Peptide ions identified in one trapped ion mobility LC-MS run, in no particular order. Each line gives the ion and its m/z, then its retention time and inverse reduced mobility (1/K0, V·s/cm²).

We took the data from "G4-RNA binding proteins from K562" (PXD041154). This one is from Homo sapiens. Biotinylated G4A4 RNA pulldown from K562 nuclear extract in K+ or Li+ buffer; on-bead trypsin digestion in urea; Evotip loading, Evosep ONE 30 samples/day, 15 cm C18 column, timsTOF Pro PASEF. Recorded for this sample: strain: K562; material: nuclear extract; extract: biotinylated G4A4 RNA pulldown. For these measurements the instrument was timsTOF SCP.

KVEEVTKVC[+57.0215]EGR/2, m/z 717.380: 9.2 min, 1/K0 0.963
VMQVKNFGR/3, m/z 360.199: 15.0 min, 1/K0 0.691
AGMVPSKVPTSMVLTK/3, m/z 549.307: 23.4 min, 1/K0 0.778
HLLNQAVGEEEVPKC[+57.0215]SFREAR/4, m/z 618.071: 18.3 min, 1/K0 0.893
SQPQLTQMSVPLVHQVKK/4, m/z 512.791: 22.3 min, 1/K0 0.744
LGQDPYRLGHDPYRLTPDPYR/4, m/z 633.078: 22.5 min, 1/K0 0.917
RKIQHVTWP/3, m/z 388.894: 15.8 min, 1/K0 0.699
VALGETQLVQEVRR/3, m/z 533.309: 23.2 min, 1/K0 0.807
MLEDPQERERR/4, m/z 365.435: 9.5 min, 1/K0 0.677
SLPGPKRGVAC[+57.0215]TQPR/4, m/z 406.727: 10.0 min, 1/K0 0.773
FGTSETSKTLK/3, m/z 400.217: 11.2 min, 1/K0 0.742
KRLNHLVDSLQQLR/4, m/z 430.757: 20.2 min, 1/K0 0.732
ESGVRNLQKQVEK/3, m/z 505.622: 11.3 min, 1/K0 0.766
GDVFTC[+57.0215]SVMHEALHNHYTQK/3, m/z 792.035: 24.0 min, 1/K0 0.980
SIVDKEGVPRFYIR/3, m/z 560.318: 23.9 min, 1/K0 0.854
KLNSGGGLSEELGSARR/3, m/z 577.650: 15.7 min, 1/K0 0.846
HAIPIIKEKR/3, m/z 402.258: 9.5 min, 1/K0 0.751